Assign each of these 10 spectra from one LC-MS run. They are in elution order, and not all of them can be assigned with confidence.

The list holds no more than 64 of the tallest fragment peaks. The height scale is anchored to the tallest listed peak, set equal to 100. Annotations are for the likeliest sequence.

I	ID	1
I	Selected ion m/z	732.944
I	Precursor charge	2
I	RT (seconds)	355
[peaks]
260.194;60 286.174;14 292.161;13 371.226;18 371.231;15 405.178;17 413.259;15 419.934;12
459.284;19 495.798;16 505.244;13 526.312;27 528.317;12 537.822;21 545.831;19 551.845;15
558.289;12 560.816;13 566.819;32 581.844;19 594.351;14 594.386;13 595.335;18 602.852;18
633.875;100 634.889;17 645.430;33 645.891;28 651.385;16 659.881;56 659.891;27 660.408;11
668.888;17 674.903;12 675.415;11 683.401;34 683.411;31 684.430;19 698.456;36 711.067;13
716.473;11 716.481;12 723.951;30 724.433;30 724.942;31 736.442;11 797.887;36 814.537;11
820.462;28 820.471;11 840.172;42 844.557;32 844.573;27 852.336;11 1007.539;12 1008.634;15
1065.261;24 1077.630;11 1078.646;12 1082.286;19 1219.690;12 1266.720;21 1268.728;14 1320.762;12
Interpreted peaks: 260.194 -> y2 +IK; 645.430 -> y5 +KKE; 716.473 -> y6 +A; 844.557 -> y7 +K; 1266.720 -> y11; 633.875 -> y11++; 683.411 -> y12++ +V; 286.174 -> b3 +VVS; 820.462 -> b8; 659.891 -> b12++; 371.231 -> y3-H2O; 698.456 -> y6-H2O; 495.798 -> y8-NH3++; 545.831 -> y9-H2O++; 581.844 -> y10-NH3++; 674.903 -> y12-NH3++; 594.351 -> b11-H2O++; 651.385 -> b12-NH3++; 723.951 -> p-H2O++; 724.433 -> p-NH3++
Candidates, best first: {"VVSATYKAKKEIK": "near certain"}

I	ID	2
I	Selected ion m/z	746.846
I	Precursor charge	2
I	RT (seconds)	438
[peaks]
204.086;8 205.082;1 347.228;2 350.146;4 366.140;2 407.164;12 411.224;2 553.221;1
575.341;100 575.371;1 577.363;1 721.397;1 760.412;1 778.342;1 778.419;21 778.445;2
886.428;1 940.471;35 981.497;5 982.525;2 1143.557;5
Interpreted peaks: 721.397 -> y7; 778.419 -> y8 +G; 760.412 -> y8-H2O; 553.221 -> b6-H2O
Candidates, best first: {"PDVSGDGSGILFGSGQ": "toss-up"}

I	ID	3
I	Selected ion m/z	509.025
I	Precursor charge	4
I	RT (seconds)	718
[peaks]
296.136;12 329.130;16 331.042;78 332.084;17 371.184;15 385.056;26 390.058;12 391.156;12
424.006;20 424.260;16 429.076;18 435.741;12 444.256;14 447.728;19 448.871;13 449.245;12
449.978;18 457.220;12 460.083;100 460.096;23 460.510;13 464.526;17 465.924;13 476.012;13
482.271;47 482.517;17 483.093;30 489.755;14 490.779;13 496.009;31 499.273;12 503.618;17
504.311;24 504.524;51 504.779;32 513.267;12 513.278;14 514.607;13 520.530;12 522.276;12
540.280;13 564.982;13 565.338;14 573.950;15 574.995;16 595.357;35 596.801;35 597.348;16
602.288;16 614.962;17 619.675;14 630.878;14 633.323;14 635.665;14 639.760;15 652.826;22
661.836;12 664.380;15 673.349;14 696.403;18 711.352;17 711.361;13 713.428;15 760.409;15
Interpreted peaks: 447.728 -> y7++; 596.801 -> y10++ +NAL; 711.352 -> y12++ +TQ; 713.428 -> b6; 482.271 -> b4-NH3; 595.357 -> b5-NH3; 696.403 -> b6-NH3; 504.779 -> b9-H2O++; 504.524 -> p-H2O++++
Candidates, best first: {"QTRIITQNALHRAPHYN": "very likely"}

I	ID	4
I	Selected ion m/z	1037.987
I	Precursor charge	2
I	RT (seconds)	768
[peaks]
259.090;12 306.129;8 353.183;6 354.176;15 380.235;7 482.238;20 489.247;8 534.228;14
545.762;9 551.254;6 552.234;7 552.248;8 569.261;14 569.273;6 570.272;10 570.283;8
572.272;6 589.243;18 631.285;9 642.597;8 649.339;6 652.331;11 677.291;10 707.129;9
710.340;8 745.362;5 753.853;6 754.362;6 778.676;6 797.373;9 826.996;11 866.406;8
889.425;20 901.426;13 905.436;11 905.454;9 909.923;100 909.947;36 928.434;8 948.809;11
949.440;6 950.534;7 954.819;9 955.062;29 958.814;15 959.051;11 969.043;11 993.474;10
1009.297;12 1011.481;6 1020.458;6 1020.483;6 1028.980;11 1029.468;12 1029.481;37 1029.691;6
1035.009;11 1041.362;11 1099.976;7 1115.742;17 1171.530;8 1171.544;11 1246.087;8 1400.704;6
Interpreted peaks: 306.129 -> y3 +TDA; 589.243 -> y6 +PGE; 753.853 -> y16++; 797.373 -> y17++ +S; 909.923 -> y20++ +PGA; 354.176 -> b3 +QQP; 482.238 -> b5 +GA; 569.273 -> b6 +S; 905.454 -> b10; 993.474 -> b21++; 901.426 -> y20-NH3++; 551.254 -> b6-H2O; 552.234 -> b6-NH3; 745.362 -> b8-H2O; 1028.980 -> p-H2O++; 1029.468 -> p-NH3++; 353.183 -> internal ASPP; 754.362 -> y16++ isotope
Candidates, best first: {"QQPGASPPAAPGPKDSPGETDA": "very likely"}

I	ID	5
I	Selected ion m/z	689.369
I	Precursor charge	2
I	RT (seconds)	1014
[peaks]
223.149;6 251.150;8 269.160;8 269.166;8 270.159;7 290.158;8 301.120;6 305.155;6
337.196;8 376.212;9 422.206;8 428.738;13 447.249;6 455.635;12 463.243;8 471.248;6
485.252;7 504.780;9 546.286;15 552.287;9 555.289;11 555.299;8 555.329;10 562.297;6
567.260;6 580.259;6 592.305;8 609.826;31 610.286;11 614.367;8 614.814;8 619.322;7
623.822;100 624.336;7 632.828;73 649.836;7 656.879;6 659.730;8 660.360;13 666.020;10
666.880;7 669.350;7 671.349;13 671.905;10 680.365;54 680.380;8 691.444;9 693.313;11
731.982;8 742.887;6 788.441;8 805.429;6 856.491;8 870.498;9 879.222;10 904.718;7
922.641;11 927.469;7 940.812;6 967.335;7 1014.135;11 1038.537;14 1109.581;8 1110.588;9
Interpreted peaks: 269.160 -> y2 +HL; 555.329 -> y5 +SKA; 856.491 -> y8 +STL; 1038.537 -> b9; 1109.581 -> b10 +A; 555.289 -> b10++; 623.822 -> b11++ +H; 251.150 -> y2-H2O; 693.313 -> b6-NH3; 546.286 -> b10-H2O++; 614.814 -> b11-H2O++; 680.365 -> p-H2O++; 337.196 -> internal KAH; 1110.588 -> b10 isotope
Candidates, best first: {"MSRFSTLSKAHL": "very likely"}

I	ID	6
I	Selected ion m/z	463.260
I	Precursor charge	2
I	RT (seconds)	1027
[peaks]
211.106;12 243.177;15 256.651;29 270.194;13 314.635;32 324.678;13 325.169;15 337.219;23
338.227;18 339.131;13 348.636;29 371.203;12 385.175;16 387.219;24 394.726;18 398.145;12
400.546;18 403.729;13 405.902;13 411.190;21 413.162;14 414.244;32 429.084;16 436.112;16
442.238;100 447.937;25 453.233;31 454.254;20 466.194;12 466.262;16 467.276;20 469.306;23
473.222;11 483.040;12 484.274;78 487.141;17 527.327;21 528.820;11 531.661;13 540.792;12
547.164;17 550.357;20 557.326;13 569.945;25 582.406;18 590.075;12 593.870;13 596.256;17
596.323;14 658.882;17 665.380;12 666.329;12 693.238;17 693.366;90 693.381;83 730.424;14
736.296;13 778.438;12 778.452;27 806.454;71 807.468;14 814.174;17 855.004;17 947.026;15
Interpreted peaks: 387.219 -> y4; 484.274 -> y5 +P; 371.203 -> b3 +DRV; 442.238 -> b4 +A; 693.366 -> b7 +PPG; 806.454 -> b8 +L; 403.729 -> b8++; 466.262 -> y5-H2O; 394.726 -> b8-H2O++; 414.244 -> a4; 778.452 -> a8; 454.254 -> p-H2O++
Candidates, best first: {"DRVAPPGLT": "near certain"}

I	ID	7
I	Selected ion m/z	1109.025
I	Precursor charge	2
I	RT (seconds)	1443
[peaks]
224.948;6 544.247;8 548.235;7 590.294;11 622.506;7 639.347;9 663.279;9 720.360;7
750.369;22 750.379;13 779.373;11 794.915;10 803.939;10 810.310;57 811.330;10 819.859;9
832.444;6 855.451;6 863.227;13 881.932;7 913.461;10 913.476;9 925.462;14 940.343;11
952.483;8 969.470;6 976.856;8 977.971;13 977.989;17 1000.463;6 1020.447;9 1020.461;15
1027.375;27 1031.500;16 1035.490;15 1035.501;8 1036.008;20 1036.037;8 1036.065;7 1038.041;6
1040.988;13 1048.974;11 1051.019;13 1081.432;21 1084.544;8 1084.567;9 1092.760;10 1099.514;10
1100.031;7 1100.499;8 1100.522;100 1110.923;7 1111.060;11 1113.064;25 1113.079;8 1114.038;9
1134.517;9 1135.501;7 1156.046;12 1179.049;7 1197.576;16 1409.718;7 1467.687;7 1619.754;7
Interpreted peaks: 810.310 -> y7; 1020.447 -> y9 +PL; 1134.517 -> y10 +N; 1467.687 -> y13 +PHV; 750.369 -> b6; 1197.576 -> b10; 913.461 -> b16++; 977.989 -> b17++ +E; 1035.490 -> b18++ +D; 1031.500 -> y18-H2O++; 590.294 -> b10-H2O++; 794.915 -> b14-NH3++; 969.470 -> b17-NH3++; 1100.031 -> p-H2O++; 1100.499 -> p-NH3++; 548.235 -> internal PTGYE
Candidates, best first: {"HTLFHNPHVNPLPTGYEDE": "very likely"}

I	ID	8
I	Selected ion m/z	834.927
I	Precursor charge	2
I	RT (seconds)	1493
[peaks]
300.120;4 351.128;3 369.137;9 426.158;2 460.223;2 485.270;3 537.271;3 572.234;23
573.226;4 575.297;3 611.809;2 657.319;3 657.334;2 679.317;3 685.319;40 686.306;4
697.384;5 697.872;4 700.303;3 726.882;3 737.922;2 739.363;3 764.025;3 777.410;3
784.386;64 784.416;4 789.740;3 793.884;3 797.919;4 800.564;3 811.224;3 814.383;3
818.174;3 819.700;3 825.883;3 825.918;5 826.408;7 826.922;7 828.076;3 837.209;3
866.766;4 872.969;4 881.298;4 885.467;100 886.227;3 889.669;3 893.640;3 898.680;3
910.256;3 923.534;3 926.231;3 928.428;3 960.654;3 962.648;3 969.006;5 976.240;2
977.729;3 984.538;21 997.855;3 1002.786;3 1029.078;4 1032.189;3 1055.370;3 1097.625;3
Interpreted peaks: 575.297 -> y5; 885.467 -> y9; 984.538 -> y10 +V; 1097.625 -> y11 +L; 777.410 -> y16++; 300.120 -> b3 +DPS; 572.234 -> b6 +SGQ; 685.319 -> b7 +L; 784.386 -> b8 +V; 369.137 -> b4-H2O; 426.158 -> b5-H2O; 657.319 -> a7; 825.918 -> p-H2O++; 826.408 -> p-NH3++
Candidates, best first: {"DPSSGQLVPGGVVEEAK": "very likely"}

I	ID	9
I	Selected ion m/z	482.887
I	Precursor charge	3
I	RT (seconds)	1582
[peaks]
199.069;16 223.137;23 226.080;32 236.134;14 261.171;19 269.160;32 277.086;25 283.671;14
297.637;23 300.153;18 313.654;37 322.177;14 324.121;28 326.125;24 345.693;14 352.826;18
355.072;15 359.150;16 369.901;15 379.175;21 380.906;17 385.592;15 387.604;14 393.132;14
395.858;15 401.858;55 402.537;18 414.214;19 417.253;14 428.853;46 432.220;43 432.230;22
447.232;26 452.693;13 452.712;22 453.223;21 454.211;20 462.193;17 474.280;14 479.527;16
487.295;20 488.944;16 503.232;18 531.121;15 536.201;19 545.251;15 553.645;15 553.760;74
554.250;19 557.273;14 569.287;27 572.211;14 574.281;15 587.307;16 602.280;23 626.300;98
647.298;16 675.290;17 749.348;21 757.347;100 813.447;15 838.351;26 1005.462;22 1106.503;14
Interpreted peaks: 269.160 -> y2 +LH; 432.220 -> y3 +Y; 569.287 -> y4 +H; 626.300 -> y5 +G; 313.654 -> y5++; 757.347 -> y6 +M; 379.175 -> y6++; 452.712 -> y7++ +F; 1005.462 -> y8 +T; 503.232 -> y8++; 1106.503 -> y9 +T; 553.760 -> y9++; 602.280 -> y10++ +P; 401.858 -> y10+++; 414.214 -> y3-H2O; 226.080 -> b2-H2O; 324.121 -> b3-NH3; 300.153 -> internal PTT; 326.125 -> internal MGH
Candidates, best first: {"ENPTTFMGHYLH": "near certain"}

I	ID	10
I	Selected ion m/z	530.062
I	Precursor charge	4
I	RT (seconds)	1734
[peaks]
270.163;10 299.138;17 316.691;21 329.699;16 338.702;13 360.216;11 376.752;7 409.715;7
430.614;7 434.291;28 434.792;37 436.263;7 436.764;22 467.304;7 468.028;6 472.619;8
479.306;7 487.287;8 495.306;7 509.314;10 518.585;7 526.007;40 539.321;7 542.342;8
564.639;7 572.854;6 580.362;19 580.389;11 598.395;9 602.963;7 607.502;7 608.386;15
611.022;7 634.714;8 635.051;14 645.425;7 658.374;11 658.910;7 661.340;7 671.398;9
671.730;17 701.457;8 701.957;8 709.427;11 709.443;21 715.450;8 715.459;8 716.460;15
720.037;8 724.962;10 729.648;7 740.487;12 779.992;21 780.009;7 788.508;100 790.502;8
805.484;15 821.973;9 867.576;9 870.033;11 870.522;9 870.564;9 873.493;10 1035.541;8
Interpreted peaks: 598.395 -> y5; 867.576 -> y7 +IR; 434.291 -> y7++; 788.508 -> y13++; 526.007 -> y13+++; 870.033 -> y14++ +Y; 580.362 -> y14+++; 634.714 -> y15+++ +Y; 779.992 -> y13-NH3++; 495.306 -> internal IRPQ; 635.051 -> y15+++ isotope
Candidates, best first: {"SQYYPKLRVDIRPQLLK": "very likely"}

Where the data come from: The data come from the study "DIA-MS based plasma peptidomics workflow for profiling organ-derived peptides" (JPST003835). The sample material stems from Mus musculus. Recorded for this sample: material: kidney; extract: endogenous peptide extract. Protease digestion: not performed. Recorded on timsTOF HT.